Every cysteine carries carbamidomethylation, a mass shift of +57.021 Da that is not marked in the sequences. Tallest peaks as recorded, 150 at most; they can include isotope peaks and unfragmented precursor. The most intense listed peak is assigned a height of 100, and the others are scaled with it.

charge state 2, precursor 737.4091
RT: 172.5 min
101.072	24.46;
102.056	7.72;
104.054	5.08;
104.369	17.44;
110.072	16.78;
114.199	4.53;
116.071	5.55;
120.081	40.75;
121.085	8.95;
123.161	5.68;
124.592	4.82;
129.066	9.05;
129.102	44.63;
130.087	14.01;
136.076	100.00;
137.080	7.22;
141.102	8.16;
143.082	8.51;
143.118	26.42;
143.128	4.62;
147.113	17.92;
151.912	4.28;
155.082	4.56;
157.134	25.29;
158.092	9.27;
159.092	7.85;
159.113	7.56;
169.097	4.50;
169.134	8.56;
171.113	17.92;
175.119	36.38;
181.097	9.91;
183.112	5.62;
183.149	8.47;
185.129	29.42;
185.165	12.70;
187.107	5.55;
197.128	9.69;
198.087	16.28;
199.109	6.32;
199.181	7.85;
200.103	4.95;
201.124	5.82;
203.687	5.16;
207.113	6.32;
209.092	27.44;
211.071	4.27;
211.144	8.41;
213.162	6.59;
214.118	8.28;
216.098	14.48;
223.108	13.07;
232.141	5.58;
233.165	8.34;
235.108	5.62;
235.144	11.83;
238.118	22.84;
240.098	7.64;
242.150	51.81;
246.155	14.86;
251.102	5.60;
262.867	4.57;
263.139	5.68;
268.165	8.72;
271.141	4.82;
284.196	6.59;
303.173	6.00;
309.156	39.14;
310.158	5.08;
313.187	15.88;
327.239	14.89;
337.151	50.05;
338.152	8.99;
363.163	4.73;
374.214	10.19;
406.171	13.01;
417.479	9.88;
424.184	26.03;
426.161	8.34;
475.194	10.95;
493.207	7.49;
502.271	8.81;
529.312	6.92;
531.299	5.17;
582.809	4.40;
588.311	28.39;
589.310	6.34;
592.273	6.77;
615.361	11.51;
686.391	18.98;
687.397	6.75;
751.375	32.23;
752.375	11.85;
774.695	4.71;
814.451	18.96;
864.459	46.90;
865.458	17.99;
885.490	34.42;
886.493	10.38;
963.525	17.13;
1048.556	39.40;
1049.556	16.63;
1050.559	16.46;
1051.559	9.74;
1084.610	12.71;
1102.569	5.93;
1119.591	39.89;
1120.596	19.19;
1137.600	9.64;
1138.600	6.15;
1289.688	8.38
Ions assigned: 101.072 is Q immonium, 136.076 is Y immonium, 137.080 is Y immonium M+1, 157.134 is a2, 158.092 is y1-NH3, 175.119 is y1, 185.129 is b2, 200.103 is int AAG, 232.141 is y2, 242.150 is b3, 271.141 is int AQA, 284.196 is int LGI, 303.173 is y3, 313.187 is int QAL, 374.214 is y4, 502.271 is y5, 615.361 is y6, 686.391 is y7, 687.397 is y7 M+1, 814.451 is y8, 885.490 is y9, 886.493 is y9 M+1, 1048.556 is y10, 1049.556 is y10 M+1, 1050.559 is y10 M+2, 1051.559 is y10 M+3, 1102.569 is y11-NH3, 1119.591 is y11, 1120.596 is y11 M+1, 1289.688 is y13
Proposed peptides: {"ALGIAYAQALQAAGR": "secure"}
Calculated monoisotopic mass: 1472.8100 Da
Error: -4.3 ppm
Matched intensity: 38%
Bond coverage: 13 of 14
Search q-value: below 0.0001
Residues the ladder does not order: A1-L2

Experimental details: Organism of origin: Bordetella bronchiseptica. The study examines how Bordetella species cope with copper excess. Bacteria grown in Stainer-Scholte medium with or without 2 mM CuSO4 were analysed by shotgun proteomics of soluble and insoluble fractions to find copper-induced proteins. Recorded for this sample: material: cells; medium: Stainer-Scholte medium. The proteins underwent trypsin digestion. The instrument was Q Exactive.